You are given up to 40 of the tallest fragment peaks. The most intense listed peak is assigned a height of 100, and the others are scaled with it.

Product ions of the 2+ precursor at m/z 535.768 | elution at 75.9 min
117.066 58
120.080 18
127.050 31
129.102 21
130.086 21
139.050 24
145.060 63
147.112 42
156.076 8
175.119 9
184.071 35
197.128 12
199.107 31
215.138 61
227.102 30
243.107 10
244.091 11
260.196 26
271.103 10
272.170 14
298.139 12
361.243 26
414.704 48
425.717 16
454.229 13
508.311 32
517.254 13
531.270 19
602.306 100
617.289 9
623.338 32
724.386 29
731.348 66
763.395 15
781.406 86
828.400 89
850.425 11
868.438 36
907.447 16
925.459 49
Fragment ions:
175.119  y1
215.138  a2
272.170  y2
298.139  int PEA
414.704  y7++
531.270  y4
602.306  y5
731.348  y6
828.400  y7
Interpretation: EIPEAMQPR
Match probability: 0.99
Other contenders: none found
Theoretical neutral mass: 1069.5226 Da | Cleavages seen: 6 of 8 | Protein: 16 kDa heat shock protein A (VC_0018, Q9KVX0) | Position in protein: 124-132 | Measured neutral mass: 1069.521 Da

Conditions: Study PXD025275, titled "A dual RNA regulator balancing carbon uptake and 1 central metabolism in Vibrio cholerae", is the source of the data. This one is from Vibrio cholerae O1 biovar El Tor str. N16961. Proteolytic enzyme: trypsin. Measured on Q Exactive Plus (HCD).